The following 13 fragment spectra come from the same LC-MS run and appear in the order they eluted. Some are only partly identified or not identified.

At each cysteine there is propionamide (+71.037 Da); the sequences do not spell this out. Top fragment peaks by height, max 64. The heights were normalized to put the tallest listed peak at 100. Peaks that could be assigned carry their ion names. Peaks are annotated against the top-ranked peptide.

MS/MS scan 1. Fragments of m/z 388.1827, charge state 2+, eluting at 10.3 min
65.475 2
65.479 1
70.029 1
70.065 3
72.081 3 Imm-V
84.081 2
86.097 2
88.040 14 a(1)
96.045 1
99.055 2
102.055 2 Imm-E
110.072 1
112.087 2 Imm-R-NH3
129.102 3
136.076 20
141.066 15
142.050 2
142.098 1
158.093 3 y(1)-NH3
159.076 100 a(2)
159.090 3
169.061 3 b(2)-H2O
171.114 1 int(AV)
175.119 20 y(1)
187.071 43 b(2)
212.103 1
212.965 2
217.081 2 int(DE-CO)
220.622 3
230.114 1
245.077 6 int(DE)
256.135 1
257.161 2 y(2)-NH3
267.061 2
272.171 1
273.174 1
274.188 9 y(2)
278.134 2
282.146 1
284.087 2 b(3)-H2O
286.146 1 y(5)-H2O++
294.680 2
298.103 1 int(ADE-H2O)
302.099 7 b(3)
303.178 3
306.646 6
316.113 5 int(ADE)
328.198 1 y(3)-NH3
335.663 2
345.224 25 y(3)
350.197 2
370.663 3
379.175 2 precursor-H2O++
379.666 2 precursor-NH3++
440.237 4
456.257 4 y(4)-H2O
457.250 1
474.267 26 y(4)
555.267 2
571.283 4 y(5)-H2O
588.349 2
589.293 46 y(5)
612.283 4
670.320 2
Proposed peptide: DADEAVR
Probability correct: 80%
Next best: none

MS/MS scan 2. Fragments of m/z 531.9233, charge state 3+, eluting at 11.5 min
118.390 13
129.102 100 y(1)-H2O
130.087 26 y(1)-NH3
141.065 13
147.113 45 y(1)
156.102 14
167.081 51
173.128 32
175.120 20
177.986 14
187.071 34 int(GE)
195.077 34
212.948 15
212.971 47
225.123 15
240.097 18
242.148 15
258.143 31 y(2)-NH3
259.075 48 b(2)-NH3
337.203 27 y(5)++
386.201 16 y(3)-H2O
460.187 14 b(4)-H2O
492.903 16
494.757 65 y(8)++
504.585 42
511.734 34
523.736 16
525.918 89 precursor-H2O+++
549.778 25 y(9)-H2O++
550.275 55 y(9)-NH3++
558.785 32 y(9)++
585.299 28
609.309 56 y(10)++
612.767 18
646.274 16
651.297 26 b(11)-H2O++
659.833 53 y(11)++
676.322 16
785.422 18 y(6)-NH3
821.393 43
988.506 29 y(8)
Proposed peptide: QM(+15.99)TTQGEELREQK
Probability correct: 98%
Next best: none

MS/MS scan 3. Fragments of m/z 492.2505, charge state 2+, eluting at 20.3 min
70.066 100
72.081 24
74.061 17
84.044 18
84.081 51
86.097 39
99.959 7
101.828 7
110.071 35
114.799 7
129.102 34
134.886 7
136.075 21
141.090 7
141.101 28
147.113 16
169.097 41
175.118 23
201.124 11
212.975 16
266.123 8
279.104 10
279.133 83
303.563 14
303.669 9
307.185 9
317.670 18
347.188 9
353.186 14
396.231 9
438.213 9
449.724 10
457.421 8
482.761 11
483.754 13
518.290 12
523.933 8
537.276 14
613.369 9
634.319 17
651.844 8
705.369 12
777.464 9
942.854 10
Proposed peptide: unknown

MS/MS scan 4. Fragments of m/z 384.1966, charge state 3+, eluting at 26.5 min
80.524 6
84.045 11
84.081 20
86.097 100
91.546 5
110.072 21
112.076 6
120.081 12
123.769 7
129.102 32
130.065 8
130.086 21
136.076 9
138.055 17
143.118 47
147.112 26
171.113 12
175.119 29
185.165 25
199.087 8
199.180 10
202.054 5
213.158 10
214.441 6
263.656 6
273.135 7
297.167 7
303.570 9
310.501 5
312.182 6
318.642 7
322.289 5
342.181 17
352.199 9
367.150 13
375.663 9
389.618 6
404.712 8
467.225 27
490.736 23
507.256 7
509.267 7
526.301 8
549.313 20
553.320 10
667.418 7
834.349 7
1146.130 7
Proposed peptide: unassigned

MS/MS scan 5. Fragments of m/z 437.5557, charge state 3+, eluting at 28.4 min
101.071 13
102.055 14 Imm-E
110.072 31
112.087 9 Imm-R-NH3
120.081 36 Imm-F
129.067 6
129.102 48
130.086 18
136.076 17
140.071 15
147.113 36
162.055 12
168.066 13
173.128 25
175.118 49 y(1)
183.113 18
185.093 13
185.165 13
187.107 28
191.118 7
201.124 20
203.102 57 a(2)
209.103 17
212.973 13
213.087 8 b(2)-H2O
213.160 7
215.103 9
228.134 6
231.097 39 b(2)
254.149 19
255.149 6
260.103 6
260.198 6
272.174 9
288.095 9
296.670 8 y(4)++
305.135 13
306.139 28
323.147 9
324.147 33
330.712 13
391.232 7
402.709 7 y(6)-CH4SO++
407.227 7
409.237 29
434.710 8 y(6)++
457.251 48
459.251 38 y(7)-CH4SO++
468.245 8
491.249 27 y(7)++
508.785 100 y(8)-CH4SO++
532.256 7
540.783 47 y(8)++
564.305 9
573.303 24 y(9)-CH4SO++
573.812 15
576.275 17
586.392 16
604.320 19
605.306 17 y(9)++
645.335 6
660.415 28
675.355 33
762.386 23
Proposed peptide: TEVLM(+15.99)ENFRR
Probability correct: 90%
Next best: none

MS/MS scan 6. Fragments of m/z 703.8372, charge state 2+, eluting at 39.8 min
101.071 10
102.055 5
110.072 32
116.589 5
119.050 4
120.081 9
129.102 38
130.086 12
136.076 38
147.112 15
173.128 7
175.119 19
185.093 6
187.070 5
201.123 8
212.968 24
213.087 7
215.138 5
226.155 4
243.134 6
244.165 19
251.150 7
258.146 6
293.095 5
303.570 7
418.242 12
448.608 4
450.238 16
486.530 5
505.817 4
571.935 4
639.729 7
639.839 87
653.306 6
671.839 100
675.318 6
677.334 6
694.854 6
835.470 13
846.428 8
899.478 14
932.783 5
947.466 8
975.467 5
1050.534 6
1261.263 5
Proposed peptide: none found

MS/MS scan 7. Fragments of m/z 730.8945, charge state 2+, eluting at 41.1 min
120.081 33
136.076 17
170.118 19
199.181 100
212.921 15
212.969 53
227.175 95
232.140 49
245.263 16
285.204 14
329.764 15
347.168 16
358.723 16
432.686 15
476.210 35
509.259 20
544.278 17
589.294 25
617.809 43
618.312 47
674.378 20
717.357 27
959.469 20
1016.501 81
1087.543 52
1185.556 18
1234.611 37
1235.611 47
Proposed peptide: unknown

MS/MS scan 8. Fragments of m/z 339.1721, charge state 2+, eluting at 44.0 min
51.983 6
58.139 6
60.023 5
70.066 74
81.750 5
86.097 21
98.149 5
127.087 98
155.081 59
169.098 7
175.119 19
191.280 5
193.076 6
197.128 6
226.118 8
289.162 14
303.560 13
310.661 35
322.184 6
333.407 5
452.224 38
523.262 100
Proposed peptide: no reliable match

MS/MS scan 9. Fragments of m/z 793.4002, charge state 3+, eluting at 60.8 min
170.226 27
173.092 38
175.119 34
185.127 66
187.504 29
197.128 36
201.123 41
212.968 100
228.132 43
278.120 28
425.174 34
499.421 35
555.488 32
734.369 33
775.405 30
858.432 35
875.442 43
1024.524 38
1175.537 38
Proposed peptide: no reliable match

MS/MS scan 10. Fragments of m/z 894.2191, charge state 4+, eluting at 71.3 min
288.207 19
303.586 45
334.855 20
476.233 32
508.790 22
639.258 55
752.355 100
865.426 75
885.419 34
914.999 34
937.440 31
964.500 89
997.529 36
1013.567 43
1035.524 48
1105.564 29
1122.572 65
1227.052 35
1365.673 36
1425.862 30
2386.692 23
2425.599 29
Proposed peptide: no confident match

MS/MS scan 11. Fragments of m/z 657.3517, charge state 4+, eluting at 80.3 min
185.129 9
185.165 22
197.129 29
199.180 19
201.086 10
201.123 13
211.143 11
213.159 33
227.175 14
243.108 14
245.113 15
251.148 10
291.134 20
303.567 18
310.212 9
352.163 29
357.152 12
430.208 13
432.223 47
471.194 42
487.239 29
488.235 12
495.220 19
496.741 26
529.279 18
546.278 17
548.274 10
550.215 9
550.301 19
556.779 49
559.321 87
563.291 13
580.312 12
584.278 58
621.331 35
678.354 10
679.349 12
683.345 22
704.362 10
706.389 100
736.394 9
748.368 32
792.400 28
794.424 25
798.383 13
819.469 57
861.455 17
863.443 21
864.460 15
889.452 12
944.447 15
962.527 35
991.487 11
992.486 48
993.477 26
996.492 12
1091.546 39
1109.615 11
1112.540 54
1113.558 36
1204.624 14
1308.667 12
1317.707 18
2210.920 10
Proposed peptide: no confident match

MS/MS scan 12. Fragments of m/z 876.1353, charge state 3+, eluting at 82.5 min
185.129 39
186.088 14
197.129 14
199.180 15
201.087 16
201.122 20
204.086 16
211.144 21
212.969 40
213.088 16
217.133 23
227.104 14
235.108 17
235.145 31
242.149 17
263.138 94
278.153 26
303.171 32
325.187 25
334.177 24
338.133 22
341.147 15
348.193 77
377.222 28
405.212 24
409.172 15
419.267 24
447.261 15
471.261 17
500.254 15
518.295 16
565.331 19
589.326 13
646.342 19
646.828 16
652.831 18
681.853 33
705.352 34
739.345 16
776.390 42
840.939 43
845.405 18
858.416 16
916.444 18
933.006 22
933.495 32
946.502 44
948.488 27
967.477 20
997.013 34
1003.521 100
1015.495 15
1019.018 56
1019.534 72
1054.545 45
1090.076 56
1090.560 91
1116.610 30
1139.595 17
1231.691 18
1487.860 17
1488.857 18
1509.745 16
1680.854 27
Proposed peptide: no reliable match

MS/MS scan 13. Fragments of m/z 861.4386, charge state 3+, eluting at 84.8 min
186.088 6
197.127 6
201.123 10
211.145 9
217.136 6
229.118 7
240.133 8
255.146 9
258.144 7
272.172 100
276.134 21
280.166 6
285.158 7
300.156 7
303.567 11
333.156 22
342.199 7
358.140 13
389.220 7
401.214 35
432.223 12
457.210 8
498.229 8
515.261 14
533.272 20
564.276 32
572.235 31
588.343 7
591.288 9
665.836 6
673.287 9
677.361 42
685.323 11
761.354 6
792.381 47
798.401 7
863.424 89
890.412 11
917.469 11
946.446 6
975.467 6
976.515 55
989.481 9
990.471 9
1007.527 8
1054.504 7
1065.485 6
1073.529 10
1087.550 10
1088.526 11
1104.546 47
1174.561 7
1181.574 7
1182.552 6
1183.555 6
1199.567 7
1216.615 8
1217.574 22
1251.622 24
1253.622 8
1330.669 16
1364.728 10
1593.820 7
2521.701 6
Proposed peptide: unassigned

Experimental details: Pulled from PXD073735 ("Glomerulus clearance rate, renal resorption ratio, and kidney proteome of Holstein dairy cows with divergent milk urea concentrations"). The sample was taken from Bos taurus. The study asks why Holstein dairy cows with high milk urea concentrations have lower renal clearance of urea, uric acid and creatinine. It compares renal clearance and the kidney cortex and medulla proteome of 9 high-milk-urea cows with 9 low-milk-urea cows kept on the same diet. Sample conditions: strain: German Holstein; material: kidney cortex and medulla; medium: total mixed ration, 15% crude protein. Cleavage enzyme: trypsin. The mass spectrometer used for acquisition was Q Exactive HF.